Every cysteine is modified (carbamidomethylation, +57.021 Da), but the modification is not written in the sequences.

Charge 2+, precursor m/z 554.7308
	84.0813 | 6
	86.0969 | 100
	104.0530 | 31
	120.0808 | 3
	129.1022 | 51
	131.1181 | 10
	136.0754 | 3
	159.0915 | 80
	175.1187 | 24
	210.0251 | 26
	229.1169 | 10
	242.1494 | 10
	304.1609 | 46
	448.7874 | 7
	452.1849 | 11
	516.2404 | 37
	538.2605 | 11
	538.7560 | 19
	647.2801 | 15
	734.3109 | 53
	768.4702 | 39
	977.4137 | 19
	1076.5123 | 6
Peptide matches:
  MGWSMPDER [99%]
PTMs: none; Elemental formula: C46H69N13O15S2; Intensity explained: 51%
Peaks accounted for:
	84.0813 | 6 = ?
	86.0969 | 100 = ?
	104.0530 | 31 = Imm-M
	120.0808 | 3 = ?
	129.1022 | 51 = ?
	131.1181 | 10 = ?
	136.0754 | 3 = ?
	159.0915 | 80 = Imm-W
	175.1187 | 24 = y1
	210.0251 | 26 = ?
	229.1169 | 10 = ?
	242.1494 | 10 = ?
	304.1609 | 46 = y2
	448.7874 | 7 = ?
	452.1849 | 11 = y7-NH3^2
	516.2404 | 37 = y4
	538.2605 | 11 = ?
	538.7560 | 19 = ?
	647.2801 | 15 = y5
	734.3109 | 53 = y6
	768.4702 | 39 = ?
	977.4137 | 19 = y8
	1076.5123 | 6 = ?

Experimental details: Sampled organism(s): Pseudomonas putida KT2440. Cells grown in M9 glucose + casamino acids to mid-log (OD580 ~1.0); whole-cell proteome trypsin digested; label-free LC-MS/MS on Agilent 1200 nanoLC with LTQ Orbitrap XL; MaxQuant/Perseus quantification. Experimental condition: strain: PaW85 (KT2440 isogenic); material: whole cells; genotype: truA deletion; medium: M9 glucose + casamino acids; time: mid-log phase. Protease: trypsin. Acquisition instrument: LTQ Orbitrap XL.